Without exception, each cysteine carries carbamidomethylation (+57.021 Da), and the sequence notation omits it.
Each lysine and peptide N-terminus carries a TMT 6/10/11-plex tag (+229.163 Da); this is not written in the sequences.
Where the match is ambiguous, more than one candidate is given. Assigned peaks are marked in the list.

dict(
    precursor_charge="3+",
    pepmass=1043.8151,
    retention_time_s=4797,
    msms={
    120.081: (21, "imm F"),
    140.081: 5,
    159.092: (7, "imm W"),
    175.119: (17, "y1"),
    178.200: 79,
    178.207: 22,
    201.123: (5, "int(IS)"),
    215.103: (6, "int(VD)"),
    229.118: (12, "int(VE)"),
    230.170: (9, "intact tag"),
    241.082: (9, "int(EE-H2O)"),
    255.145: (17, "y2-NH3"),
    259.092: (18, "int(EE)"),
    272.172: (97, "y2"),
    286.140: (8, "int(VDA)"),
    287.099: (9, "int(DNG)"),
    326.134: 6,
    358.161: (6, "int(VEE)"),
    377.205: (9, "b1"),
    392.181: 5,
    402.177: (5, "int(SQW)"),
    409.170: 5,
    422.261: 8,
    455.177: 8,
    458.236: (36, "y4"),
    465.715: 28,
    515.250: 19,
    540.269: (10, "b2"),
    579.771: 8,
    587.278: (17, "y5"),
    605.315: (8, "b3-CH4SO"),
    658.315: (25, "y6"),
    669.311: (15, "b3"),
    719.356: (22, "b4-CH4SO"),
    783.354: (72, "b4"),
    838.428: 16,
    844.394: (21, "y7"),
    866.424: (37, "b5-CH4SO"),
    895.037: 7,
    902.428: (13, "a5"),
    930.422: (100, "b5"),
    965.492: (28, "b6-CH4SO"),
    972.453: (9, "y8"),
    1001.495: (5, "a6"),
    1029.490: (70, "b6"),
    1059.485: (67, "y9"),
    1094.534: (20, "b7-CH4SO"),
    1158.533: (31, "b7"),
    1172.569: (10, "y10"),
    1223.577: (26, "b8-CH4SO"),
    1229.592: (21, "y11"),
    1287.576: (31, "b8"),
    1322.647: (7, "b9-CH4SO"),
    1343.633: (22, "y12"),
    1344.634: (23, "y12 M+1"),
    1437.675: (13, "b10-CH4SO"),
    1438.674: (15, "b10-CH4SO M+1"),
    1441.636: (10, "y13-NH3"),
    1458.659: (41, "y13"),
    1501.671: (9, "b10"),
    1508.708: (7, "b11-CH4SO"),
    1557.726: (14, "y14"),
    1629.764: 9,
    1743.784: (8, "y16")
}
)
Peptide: M[Oxidation]YENFVEEVDAVDNGISQWAEGEPR (confident)
Mods: oxidation on M1 | Formula: C133[13C]4H202N33[15N]O48S | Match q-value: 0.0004 | Neutral mass: 3128.423 Da | Stretches of unproven order: G22-E23

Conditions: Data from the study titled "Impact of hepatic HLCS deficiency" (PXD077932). In terms of species, the sample is from Mus musculus. The enzyme used for digestion was trypsin. The peptide ions were fragmented by HCD; the mass spectrometer was Orbitrap Fusion Lumos.